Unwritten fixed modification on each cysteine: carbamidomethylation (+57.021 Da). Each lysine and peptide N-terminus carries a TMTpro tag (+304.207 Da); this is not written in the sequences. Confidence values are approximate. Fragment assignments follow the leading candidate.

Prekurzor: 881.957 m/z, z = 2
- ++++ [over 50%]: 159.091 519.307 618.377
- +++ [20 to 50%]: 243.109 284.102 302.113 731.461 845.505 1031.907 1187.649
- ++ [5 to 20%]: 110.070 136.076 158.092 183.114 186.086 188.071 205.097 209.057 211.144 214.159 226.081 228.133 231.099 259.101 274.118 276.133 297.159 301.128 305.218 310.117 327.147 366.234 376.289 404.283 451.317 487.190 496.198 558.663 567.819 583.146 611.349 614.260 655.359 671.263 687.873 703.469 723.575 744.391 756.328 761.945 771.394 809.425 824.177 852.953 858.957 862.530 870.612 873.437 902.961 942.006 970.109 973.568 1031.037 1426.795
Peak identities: 158.092 [int. NA-CO], 159.091 [immonium W], 186.086 [int. NA], 205.097 [y1], 228.133 [int. LN], 243.109 [int. NQ], 274.118 [int. DW-CO], 276.133 [y2], 301.128 [int. WN], 302.113 [int. DW], 376.289 [a1], 404.283 [b1], 487.190 [int. DWNA], 519.307 [b2], 618.377 [b3], 703.469 [a4], 731.461 [b4], 845.505 [b5], 873.437 [precursor-NH3++], 973.568 [b6], 1187.649 [b8]
Proposed peptides: {"VDVLNQVDWNAW": 0.99}
PTMs: only the fixed ones | Formula: C75[13C]7H120N18[15N]2O23 | Calculated monoisotopic mass: 1761.9011 Da | Backbone bonds with an ion: 9 of 11 | Source protein: Leukotriene A-4 hydrolase (LTA4H, P09960) | Neutral mass: 1761.899 Da | Cleavage: one end was not made by the enzyme

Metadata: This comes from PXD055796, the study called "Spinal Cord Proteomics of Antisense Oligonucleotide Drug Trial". This one is from Homo sapiens. Sample conditions: run type: fraction series; material: spinal cord tissue; extract: high-pH reversed-phase peptide fraction; fraction: 86. Proteins were proteolysed with trypsin. MS instrument: Orbitrap Astral | fragmentation: HCD.